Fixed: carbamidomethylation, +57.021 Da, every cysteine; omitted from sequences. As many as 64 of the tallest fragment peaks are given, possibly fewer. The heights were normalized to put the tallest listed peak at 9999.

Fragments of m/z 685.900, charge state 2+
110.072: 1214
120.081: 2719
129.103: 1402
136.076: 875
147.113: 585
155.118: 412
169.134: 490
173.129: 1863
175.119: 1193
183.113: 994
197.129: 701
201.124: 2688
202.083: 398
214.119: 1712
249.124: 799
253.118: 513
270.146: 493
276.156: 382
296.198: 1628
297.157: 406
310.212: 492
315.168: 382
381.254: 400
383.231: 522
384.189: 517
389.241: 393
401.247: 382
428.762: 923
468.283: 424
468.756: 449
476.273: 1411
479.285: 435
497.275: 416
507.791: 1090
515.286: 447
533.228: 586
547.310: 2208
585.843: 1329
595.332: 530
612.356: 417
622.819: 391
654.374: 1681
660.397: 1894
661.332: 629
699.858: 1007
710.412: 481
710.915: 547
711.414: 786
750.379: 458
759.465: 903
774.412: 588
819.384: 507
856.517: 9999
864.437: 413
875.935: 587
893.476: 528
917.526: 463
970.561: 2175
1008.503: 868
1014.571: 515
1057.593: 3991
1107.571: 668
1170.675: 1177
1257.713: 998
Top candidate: LSLSNPVIASLEK (high, 99%)
Mods: none; Theoretical neutral mass: 1369.7817 Da; Explained intensity: 63%; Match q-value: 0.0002; Measured neutral mass: 1369.785 Da; Residues whose order the peaks leave open: none
Fragment matches:
  856.517 y8
  1057.593 y10
  201.124 b2
  547.310 y5
  970.561 y9
  660.397 y6
  173.129 a2
  296.198 b3-H2O
  476.273 y4
  129.103 y1-H2O
  585.843 y11²⁺
  1170.675 y11
  1257.713 y12
  183.113 b2-H2O
  428.762 y8²⁺
  759.465 y7
  711.414 b7
  197.129 internal-PV
  147.113 y1
  383.231 b4-H2O
  310.212 internal-PVI
  169.134 internal-PV-CO
  515.286 b5
  468.283 internal-PVIAS
  497.275 b5-H2O
  297.157 internal-LSN-H2O
  381.254 internal-PVIA
  202.083 internal-SN
  389.241 y3
  315.168 internal-LSN
  276.156 y2

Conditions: The protein sample was treated with trypsin for digestion. These are HCD spectra acquired on Orbitrap Fusion Lumos.